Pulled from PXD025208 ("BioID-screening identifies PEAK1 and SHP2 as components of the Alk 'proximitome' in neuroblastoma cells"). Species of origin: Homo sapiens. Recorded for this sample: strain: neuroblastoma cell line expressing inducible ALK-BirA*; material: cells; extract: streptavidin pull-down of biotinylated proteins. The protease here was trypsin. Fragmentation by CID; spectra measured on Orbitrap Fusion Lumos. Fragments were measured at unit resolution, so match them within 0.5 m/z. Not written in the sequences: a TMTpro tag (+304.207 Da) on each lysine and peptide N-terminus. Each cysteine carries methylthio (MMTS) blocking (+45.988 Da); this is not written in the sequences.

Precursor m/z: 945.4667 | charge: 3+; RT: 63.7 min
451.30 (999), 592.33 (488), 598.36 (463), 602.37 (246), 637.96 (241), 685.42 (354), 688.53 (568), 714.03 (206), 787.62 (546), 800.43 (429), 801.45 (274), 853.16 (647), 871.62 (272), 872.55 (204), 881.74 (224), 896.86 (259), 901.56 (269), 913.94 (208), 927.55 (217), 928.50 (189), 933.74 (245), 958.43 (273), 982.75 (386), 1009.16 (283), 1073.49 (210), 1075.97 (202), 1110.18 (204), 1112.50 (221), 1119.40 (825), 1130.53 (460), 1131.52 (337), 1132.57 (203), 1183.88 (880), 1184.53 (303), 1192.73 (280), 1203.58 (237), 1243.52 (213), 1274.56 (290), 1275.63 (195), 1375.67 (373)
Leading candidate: SEAPAENEAATSELGDSADSFK
ID confidence: 0.99
PTMs: only the fixed ones; Calculated monoisotopic mass: 2833.3751 Da; Precursor error: +1.1 ppm; Bond coverage: 13 of 21; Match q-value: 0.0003; From protein: C2 domain-containing protein 3 (C2CD3, Q4AC94); Location: 2205-2226; Precursor neutral mass: 2833.378 Da
What each peak is: 451.30 y_1; 592.33 b_3; 598.36 y_2; 602.37 b_9^2; 637.96 b_10^2; 685.42 y_3; 688.53 b_11^2; 787.62 b_13-H2O^2; 800.43 y_4; 801.45 y_4 13C; 853.16 b_14^2; 871.62 y_5; 881.74 b_15^2; 958.43 y_6; 982.75 b_17^2; 1009.16 b_18-H2O^2; 1073.49 y_7; 1075.97 b_19^2; 1110.18 b_20-H2O^2; 1112.50 y_8-H2O; 1119.40 b_20^2; 1130.53 y_8; 1131.52 y_8 13C; 1192.73 b_21^2; 1203.58 b_9; 1243.52 y_9; 1274.56 b_10; 1275.63 b_10 13C; 1375.67 b_11